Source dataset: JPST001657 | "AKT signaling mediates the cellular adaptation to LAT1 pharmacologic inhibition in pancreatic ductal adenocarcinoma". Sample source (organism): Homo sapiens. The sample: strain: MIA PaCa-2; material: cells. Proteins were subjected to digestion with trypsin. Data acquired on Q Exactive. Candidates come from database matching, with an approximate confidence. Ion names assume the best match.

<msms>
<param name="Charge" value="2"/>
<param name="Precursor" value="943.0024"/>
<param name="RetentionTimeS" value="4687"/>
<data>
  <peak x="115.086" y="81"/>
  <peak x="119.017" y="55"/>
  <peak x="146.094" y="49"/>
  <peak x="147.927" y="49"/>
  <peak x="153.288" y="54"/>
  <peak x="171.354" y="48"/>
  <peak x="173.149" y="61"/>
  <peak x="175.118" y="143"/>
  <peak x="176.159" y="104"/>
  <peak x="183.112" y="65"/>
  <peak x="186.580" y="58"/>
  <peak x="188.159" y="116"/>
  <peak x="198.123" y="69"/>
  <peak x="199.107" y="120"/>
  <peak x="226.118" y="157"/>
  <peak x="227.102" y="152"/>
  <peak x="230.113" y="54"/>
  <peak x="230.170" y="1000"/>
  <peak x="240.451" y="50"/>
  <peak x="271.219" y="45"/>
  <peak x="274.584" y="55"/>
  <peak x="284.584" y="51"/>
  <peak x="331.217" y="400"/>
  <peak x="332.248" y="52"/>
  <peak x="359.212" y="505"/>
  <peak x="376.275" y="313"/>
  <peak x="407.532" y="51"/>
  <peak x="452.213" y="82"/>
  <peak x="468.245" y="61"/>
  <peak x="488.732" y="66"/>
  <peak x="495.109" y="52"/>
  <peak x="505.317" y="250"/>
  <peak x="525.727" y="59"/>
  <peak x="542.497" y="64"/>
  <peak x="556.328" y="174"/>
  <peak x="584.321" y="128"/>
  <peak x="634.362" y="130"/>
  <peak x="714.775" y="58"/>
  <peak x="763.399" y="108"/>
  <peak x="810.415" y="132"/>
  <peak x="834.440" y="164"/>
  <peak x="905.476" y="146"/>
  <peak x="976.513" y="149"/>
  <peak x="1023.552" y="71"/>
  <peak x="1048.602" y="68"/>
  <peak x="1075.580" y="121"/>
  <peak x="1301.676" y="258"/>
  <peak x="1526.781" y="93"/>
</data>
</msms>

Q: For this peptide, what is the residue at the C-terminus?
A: The residue is lysine (K).

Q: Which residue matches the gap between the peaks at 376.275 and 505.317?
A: They sit 129.042 apart, and that matches glutamate (E) (residue mass 129.043).

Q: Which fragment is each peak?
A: 376.275 = y1 | 505.317 = y2 | 634.362 = y3 | 763.399 = y4 | 834.440 = y5 | 905.476 = y6 | 976.513 = y7 | 1075.580 = y8 | 1301.676 = y10 | 1526.781 = y12 | 359.212 = b1 | 584.321 = b3 | 810.415 = b5 | 331.217 = a1 | 556.328 = a3 | 198.123 = int. PQ-28 | 199.107 = int. PE-28 | 226.118 = int. PQ | 227.102 = int. PE | 452.213 = int. PQPE | 468.245 = int. PEVAA | 230.170 = cleaved tag

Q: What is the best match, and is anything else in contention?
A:
  [TMT6plex]-EPQPEVAAAEEEK[TMT6plex] (prob. 0.99)

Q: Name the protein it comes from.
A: Monocarboxylate transporter 4 (SLC16A3, O15427), residues 416 to 428.

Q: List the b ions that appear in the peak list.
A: b1, b3 and b5.